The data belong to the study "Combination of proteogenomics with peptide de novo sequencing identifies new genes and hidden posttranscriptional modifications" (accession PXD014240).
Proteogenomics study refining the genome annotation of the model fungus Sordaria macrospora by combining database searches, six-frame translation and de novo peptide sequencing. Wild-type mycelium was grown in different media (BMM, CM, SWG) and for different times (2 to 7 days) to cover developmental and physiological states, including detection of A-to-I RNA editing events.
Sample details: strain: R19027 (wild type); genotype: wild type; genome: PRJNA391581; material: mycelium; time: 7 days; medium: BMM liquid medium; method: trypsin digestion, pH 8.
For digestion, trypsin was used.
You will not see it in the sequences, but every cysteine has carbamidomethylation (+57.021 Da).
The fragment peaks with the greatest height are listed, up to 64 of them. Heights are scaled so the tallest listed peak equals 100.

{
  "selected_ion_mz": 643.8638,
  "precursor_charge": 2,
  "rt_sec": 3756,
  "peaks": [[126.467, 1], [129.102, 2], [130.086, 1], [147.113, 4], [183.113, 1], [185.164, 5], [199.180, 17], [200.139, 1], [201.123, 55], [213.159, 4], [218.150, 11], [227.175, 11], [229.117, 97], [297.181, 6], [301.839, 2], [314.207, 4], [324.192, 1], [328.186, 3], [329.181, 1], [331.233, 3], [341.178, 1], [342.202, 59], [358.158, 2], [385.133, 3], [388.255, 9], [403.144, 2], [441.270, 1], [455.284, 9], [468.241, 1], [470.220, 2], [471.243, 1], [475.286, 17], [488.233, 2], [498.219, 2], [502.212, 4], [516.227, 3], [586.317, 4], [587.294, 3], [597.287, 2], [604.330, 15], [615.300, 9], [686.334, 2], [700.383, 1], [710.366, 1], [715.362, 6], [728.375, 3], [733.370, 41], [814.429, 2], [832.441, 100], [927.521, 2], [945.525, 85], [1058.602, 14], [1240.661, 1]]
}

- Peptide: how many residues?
  12 residues long.

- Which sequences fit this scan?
  DLIIVEESGIAK
Est. probability: 99%

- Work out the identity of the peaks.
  {"147.113": "y1", "218.150": "y2", "331.233": "y3", "388.255": "y4", "475.286": "y5", "604.330": "y6", "733.370": "y7", "832.441": "y8", "945.525": "y9", "1058.602": "y10", "229.117": "b2", "342.202": "b3", "455.284": "b4", "129.102": "y1-H2O", "130.086": "y1-NH3", "200.139": "y2-H2O", "586.317": "y6-H2O", "715.362": "y7-H2O", "814.429": "y8-H2O", "927.521": "y9-H2O", "324.192": "b3-H2O", "201.123": "a2", "314.207": "a3", "185.164": "int(IV-CO)", "199.180": "int(LI-CO)", "213.159": "int(IV)", "227.175": "int(LI)", "329.181": "int(SGIA)", "358.158": "int(VEE)", "403.144": "int(EESG)", "471.243": "int(IVEE)"}

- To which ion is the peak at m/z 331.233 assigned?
  It is y3 at m/z 331.233: the last 3 residues (IAK), charge 1+.

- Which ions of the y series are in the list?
  y1, y2, y3, y4, y5, y6, y7, y8, y9 and y10.